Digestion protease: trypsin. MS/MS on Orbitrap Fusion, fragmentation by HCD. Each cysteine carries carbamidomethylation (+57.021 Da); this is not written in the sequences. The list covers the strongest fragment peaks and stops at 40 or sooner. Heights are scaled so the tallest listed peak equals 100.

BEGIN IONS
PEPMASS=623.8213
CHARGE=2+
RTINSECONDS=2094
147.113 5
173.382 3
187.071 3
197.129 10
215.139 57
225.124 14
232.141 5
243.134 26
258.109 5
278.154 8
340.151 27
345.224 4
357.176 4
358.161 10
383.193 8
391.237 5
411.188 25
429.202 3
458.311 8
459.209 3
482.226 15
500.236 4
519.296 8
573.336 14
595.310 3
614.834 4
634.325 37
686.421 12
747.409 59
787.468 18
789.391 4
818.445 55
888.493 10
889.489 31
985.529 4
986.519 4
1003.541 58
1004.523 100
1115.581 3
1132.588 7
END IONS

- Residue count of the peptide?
  It has 11 residues.

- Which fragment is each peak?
  147.113 (y1 +K) | 278.154 (y2 +M) | 391.237 (y3 +I) | 519.296 (y4 +Q) | 634.325 (y5 +D) | 747.409 (y6 +I) | 818.445 (y7 +A) | 889.489 (y8 +A) | 243.134 (b2 +EL) | 358.161 (b3 +D) | 429.202 (b4 +A) | 500.236 (b5 +A) | 225.124 (b2-H2O) | 340.151 (b3-H2O) | 411.188 (b4-H2O) | 482.226 (b5-H2O) | 595.310 (b6-H2O) | 215.139 (a2) | 187.071 (int(DA)) | 258.109 (int(DAA))

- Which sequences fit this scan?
  ELDAAIDQIMK (confidence 99%)
Further peaks fit a co-eluting peptide: LENTTLDLLGR (2+, m/z 622.85): 232.141 (y2) | 345.224 (y3) | 357.176 (b3) | 458.311 (y4) | 573.336 (y5) | 686.421 (y6) | 787.468 (y7)